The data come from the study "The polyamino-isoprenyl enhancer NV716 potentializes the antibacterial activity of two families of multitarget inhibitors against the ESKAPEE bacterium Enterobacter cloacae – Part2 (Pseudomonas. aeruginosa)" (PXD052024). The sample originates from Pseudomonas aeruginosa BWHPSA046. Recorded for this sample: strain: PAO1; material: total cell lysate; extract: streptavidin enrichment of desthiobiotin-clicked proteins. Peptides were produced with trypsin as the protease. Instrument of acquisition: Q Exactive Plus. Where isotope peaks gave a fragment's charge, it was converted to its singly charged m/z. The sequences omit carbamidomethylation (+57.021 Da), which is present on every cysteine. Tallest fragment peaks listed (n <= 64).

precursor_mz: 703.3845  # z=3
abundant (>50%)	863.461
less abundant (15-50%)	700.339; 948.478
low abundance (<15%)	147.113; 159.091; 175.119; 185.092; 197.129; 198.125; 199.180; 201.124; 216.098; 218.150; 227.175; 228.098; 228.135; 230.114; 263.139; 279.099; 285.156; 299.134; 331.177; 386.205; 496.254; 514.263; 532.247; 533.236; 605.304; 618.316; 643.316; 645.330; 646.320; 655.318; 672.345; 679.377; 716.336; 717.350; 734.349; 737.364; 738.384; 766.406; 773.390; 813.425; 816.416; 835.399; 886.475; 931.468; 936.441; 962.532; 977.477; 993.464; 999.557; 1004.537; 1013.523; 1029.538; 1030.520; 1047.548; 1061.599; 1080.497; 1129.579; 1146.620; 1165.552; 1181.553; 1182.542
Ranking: no reliable match
Observed mass: 2107.132 Da